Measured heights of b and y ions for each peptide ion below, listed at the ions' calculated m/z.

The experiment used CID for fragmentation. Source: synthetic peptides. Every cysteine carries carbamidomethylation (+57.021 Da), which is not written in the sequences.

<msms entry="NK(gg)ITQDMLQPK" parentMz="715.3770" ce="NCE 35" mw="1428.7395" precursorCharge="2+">
<productMz>244.166 357.188 366.191 372.224 407.706 470.272 473.227 485.308 529.769 537.287 571.320 593.798 616.349 642.324 658.356 699.378 731.376 814.405 859.434 945.446 960.482 1058.530 1073.566 1186.589 1283.641</productMz>
<int>0.310 0.460 0.040 0.160 0.010 0.430 0.020 0.100 0.030 0.100 0.120 0.030 0.190 0.040 0.570 0.170 0.150 0.120 0.200 0.060 1.000 0.220 0.800 0.670 0.020</int>
<annotation>"y2" "b2" "y6(2+)" "y3" "b6(2+)" "b3" "b7(2+)" "y4" "b8(2+)" "y9(2+)" "b4" "b9(2+)" "y5" "b10(2+)" "y10(2+)" "b5" "y6" "b6" "y7" "b7" "y8" "b8" "y9" "b9" "b10"</annotation>
</msms>

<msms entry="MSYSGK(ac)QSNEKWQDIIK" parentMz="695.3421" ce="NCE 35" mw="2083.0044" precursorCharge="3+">
<productMz>219.080 373.281 382.143 465.774 469.175 488.308 526.197 530.295 587.317 616.366 630.833 641.790 779.915 802.446 808.426 824.361 851.942 856.373 912.915 933.473 969.457 976.989 1154.478 1173.626</productMz>
<int>0.030 0.040 0.030 0.030 0.040 0.010 0.020 0.030 0.070 0.030 0.090 0.020 0.100 0.030 0.490 0.010 0.770 0.020 0.020 1.000 0.080 0.760 0.010 0.040</int>
<annotation>"b2" "y3" "b3" "y7(2+)" "b4" "y4" "b5" "y8(2+)" "y9(2+)" "y5" "y10(2+)" "b11(2+)" "y12(2+)" "y6" "y13(2+)" "b7" "y14(2+)" "b14(2+)" "b15(2+)" "y15(2+)" "b16(2+)" "y16(2+)" "b10" "y9"</annotation>
</msms>

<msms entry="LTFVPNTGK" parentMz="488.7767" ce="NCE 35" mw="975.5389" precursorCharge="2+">
<productMz>215.139 362.207 381.711 432.235 461.276 516.278 615.346 762.414 863.462</productMz>
<int>0.340 0.080 0.130 0.030 0.280 0.850 0.240 1.000 0.050</int>
<annotation>"b2" "b3" "y7(2+)" "y8(2+)" "b4" "y5" "y6" "y7" "y8"</annotation>
</msms>

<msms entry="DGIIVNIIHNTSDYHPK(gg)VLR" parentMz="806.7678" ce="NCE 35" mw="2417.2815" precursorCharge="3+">
<productMz>286.140 288.203 363.735 387.271 399.224 432.264 488.285 498.292 513.796 545.306 571.309 595.830 612.335 614.825 629.409 639.346 665.349 696.859 722.371 725.419 726.462 778.391 790.900 838.503 847.442 863.521 895.447 903.984 961.006 975.562 1010.540 1016.516 1026.584 1066.050 1067.082 1089.605 1122.592 1123.624 1141.611 1152.135 1190.653 1228.643 1277.685 1329.691 1392.712 1443.734 1555.775 1692.834</productMz>
<int>0.110 0.020 0.090 0.030 0.090 0.080 0.020 0.050 0.410 0.010 0.030 0.030 0.050 0.040 0.030 0.010 0.050 0.020 0.250 0.090 1.000 0.090 0.440 0.110 0.420 0.080 0.080 0.100 0.290 0.080 0.680 0.080 0.080 0.030 0.220 0.030 0.050 0.060 0.030 0.010 0.010 0.020 0.030 0.020 0.190 0.030 0.060 0.020</int>
<annotation>"b3" "y2" "y5(2+)" "y3" "b4" "y6(2+)" "b9(2+)" "b5" "y7(2+)" "b10(2+)" "y8(2+)" "b11(2+)" "b6" "y9(2+)" "y4" "b12(2+)" "y10(2+)" "b13(2+)" "y11(2+)" "b7" "y5" "b14(2+)" "y12(2+)" "b8" "y13(2+)" "y6" "b16(2+)" "y14(2+)" "y15(2+)" "b9" "y16(2+)" "b17(2+)" "y7" "b18(2+)" "y17(2+)" "b10" "b19(2+)" "y18(2+)" "y8" "y19(2+)" "b11" "y9" "b12" "y10" "b13" "y11" "b14" "b15"</annotation>
</msms>

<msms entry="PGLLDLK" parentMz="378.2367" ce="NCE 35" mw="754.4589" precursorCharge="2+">
<productMz>147.113 155.081 260.197 268.166 381.250 488.308 496.277 601.392 658.413</productMz>
<int>0.050 0.040 0.920 0.060 0.010 0.040 1.000 0.050 0.120</int>
<annotation>"y1" "b2" "y2" "b3" "b4" "y4" "b5" "y5" "y6"</annotation>
</msms>

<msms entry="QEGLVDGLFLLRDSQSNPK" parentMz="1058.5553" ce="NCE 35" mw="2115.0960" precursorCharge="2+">
<productMz>358.208 428.214 445.241 642.309 660.331 728.893 737.904 775.358 795.418 836.439 844.952 901.494 930.005 931.459 936.976 985.503 994.526 1044.543 1157.627 1304.696 1341.753 1417.780 1456.779 1474.801 1589.828 1671.870 1872.945</productMz>
<int>0.010 0.020 0.020 0.080 0.180 0.030 1.000 0.040 0.040 0.010 0.020 0.010 0.340 0.090 0.030 0.050 0.030 0.050 0.040 0.030 0.010 0.010 0.080 0.340 0.040 0.020 0.020</int>
<annotation>"y3" "b4" "y4" "b6" "y6" "b13(2+)" "y13(2+)" "y7" "y14(2+)" "b15(2+)" "y15(2+)" "y16(2+)" "y17(2+)" "y8" "b17(2+)" "b18(2+)" "y18(2+)" "y9" "y10" "y11" "b12" "y12" "b13" "y13" "y14" "b15" "b17"</annotation>
</msms>